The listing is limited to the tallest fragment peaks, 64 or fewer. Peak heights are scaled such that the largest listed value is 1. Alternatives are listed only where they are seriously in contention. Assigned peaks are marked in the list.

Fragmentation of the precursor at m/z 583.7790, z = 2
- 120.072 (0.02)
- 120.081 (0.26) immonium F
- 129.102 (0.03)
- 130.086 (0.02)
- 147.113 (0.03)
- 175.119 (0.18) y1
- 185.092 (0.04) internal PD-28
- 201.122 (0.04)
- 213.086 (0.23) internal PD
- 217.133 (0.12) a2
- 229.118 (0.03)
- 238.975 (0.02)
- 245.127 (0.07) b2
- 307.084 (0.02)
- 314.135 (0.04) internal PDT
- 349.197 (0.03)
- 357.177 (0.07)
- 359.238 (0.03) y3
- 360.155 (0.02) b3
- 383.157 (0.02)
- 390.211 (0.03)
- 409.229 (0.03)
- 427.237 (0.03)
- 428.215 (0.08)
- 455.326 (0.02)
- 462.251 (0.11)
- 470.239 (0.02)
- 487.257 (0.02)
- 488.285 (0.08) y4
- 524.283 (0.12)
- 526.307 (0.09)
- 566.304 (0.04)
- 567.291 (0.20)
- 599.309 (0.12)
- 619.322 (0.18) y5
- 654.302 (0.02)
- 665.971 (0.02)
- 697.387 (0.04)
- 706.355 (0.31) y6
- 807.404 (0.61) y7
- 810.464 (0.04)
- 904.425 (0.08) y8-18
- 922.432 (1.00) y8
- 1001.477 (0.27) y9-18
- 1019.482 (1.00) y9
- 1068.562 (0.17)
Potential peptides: {"FPDTSMEAIR": 0.99}
Modifications: none | Molecular formula: C50H79N13O17S | Intensity explained: 75% | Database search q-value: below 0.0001 | Precursor neutral mass: 1165.543 Da | Stretches of unproven order: A8-I9

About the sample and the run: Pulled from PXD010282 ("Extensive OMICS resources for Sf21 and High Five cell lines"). The study's record names Spodoptera frugiperda and Trichoplusia ni. The sample: strain: High Five; material: cells; extract: tryptic peptides, high pH reversed-phase prefractionated; method: MaxQuant Andromeda peak list, HCD FTMS. The proteins were cleaved with trypsin. Multiply charged fragments may be listed at their singly charged m/z, since the data were charge-deconvoluted.